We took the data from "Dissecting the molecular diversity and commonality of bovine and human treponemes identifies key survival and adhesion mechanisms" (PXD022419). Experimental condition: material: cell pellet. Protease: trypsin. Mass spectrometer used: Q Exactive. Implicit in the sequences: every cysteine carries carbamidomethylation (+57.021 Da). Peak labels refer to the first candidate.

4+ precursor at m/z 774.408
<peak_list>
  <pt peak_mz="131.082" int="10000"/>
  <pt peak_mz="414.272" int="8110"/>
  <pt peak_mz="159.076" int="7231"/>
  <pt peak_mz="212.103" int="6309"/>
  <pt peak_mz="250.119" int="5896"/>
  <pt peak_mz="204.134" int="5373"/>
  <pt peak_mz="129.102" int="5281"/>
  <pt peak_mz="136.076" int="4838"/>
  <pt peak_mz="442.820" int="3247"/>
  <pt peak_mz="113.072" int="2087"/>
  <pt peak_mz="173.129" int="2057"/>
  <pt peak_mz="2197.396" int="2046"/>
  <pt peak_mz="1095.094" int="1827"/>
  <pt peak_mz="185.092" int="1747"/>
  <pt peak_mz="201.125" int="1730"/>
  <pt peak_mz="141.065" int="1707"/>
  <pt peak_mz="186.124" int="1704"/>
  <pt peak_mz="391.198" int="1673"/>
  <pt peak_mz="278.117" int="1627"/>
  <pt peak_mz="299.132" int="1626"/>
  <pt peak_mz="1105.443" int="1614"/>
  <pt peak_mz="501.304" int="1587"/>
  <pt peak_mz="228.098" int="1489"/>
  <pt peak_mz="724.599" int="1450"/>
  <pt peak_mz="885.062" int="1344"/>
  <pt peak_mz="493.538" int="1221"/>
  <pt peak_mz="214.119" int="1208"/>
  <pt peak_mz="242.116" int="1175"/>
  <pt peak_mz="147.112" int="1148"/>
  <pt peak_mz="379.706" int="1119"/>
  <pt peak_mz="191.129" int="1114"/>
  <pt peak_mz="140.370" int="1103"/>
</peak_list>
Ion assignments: y1 147.112, y2 204.134, y4 414.272, y5 501.304, b2 159.076, y1-H2O 129.102, y2-H2O 186.124, b2-H2O 141.065, b3-H2O 212.103, b4-H2O 299.132, a2 131.082, internal TV-CO 173.129, internal SP 185.092, internal TV 201.125, internal VN 214.119, internal NYI 391.198, Y immonium 136.076
Best match: ASASTVNYIEVTGLKKEDLGGLM(ox)EASPLGK, probability 0.60; another sequence or form, probability 0.40